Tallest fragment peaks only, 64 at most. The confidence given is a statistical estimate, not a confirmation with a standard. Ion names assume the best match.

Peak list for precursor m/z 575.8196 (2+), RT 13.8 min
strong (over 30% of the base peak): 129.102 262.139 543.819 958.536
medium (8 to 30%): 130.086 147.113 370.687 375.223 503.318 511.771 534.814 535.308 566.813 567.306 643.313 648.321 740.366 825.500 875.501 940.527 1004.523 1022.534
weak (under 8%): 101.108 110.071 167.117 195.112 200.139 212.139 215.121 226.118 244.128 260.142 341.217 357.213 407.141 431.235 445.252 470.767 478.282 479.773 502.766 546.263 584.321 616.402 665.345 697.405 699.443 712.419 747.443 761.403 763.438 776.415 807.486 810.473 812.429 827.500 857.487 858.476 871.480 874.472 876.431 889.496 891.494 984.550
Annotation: 147.113 y1 +K | 262.139 y2 +D | 375.223 y3 +L | 503.318 y4 +K | 616.402 y5 +L | 763.438 y6 +M(+15.99) | 891.494 y7 +Q | 1022.534 y8 +M | 511.771 y8^2 | 260.142 b2 +KM | 648.321 b5 +QM(+15.99)L | 776.415 b6 +K | 889.496 b7 +L | 445.252 b7^2 | 1004.523 b8 +D | 502.766 b8^2 | 129.102 y1-H2O | 130.086 y1-NH3 | 244.128 y2-H2O | 357.213 y3-H2O | 699.443 y6-CH4SO | 827.500 y7-CH4SO | 874.472 y7-NH3 | 958.536 y8-CH4SO | 479.773 y8-CH4SO^2 | 584.321 b5-CH4SO | 712.419 b6-CH4SO | 825.500 b7-CH4SO | 871.480 b7-H2O | 940.527 b8-CH4SO | 101.108 a1 | 543.819 precursor-CH4SO^2 | 566.813 precursor-H2O^2 | 567.306 precursor-NH3^2 | 407.141 internal MQM(+15.99)
Peptide: KMQM(+15.99)LKLDK (55%); alternatively KM(+15.99)QMLKLDK (40%)
Too few site-determining ions to place the modification firmly.
Further peaks fit a co-eluting peptide: AKIQDKEGIPPDQQR, charge 3, m/z 574.98; its peaks: 200.139 b2 | 431.235 y3 | 546.263 y4 | 643.313 y5 | 740.366 y6

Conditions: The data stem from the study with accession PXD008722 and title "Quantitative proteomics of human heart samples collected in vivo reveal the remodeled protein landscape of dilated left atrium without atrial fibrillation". The sample analysed here came from Homo sapiens. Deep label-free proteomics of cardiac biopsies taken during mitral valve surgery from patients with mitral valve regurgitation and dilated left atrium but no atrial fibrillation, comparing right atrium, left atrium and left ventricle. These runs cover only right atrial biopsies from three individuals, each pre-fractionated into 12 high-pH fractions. Experimental condition: material: right atrium biopsy; clinical group: mitral valve regurgitation; fraction: 11. Protein cleavage by trypsin. The fragmentation method was HCD, and the measurements were made on Q Exactive.